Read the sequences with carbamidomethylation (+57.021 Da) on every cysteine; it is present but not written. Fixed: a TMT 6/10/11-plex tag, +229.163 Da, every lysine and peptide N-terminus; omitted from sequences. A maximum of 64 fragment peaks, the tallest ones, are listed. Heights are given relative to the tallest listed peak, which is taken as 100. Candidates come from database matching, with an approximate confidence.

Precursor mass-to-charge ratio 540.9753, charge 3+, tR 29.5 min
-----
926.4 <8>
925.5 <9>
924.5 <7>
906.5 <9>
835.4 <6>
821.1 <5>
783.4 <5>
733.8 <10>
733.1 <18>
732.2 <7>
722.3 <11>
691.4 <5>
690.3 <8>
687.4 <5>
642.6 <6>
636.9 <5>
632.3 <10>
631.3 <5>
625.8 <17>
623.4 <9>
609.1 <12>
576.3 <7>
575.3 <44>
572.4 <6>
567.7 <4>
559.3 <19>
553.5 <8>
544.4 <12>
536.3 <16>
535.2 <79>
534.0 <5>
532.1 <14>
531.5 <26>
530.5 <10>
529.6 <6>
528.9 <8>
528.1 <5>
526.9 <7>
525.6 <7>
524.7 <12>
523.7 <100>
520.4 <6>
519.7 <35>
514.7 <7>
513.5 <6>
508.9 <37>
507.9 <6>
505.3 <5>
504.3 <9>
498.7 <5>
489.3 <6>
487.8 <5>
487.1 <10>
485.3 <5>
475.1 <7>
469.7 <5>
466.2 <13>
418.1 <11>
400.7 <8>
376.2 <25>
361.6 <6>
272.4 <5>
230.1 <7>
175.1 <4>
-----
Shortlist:
  RTEALMDAQK | 0.99
Modified residues: only the fixed ones
Molecular formula: C63[13C]8H123N17[15N]2O21S
Error: -1.8 ppm
Share of listed intensity explained: 39%
Annotation: 376.2 (y1); 400.7 (b5(2+)); 466.2 (b6(2+)); 504.3 (y2); 523.7 (b7(2+)); 535.2 (precursor-18(3+)); 567.7 (y8(2+)); 575.3 (y3); 576.3 (y3+i); 623.4 (b9(2+)); 687.4 (b4); 690.3 (y4)

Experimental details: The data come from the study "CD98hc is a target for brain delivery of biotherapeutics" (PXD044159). In terms of species, the sample is from Homo sapiens. The proteins had been digested by trypsin. Which instrument and fragmentation? Orbitrap Fusion and CID. Fragment masses are of low resolution, good to about 0.5 m/z.